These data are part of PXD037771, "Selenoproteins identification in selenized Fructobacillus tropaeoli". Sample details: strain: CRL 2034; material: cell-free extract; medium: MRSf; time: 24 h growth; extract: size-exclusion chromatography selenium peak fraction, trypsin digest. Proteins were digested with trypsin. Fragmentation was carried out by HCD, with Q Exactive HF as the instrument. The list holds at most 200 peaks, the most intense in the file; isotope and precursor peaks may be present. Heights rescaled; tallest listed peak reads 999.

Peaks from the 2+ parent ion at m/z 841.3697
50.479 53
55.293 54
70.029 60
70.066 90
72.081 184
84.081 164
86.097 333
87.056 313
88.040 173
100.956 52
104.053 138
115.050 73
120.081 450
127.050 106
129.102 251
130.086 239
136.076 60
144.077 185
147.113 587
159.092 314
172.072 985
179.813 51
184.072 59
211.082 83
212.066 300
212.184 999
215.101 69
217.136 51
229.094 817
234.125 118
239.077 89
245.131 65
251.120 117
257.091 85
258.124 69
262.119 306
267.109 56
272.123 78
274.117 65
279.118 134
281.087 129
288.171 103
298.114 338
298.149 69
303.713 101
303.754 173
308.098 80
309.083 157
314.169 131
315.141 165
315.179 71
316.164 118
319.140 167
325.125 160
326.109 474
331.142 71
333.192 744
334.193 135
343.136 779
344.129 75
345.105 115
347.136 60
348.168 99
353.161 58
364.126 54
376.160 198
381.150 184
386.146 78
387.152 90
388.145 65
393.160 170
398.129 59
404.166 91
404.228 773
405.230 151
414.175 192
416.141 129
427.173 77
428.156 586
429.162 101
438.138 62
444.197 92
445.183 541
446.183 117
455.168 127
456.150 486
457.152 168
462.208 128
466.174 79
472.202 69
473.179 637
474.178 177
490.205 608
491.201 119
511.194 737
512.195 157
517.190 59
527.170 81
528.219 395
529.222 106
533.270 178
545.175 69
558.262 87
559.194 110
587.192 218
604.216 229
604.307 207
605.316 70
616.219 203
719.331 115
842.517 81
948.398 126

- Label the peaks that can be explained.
  147.11 y1, 333.19 y2, 404.23 y3, 533.27 y4, 604.31 y5, 719.33 y6, 948.40 y9, 172.07 b2, 229.09 b3, 343.14 b4, 490.21 b5, 129.10 y1-H2O, 130.09 y1-NH3, 315.18 y2-H2O, 316.16 y2-NH3, 211.08 b3-H2O, 212.07 b3-NH3, 325.13 b4-H2O, 326.11 b4-NH3, 473.18 b5-NH3, 604.22 b6-NH3, 87.06 a1, 144.08 a2, 315.14 a4, 462.21 a5, 115.05 internal GG, 217.14 internal MI-CO, 234.13 internal NF-CO, 245.13 internal MI, 251.12 internal FM-CO, 258.12 internal AW, 262.12 internal NF, 272.12 internal AEA, 279.12 internal FM, 319.14 internal GNF, 345.11 internal GGDD, 376.16 internal GGNF, 387.15 internal DAEA, 393.16 internal NFM, 84.08 immonium K-NH3, 86.10 immonium L/I, 88.04 immonium D, 104.05 immonium M, 120.08 immonium F, 159.09 immonium W, 334.19 y2 M+1, 405.23 y3 M+1, 474.18 b5-NH3 M+1, 605.32 y5 M+1

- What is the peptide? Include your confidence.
  NGGNFMIGGDDAEAWK
Estimated confidence: near certain
Other candidates: -

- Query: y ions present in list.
  y1, y2, y3, y4, y5, y6 and y9.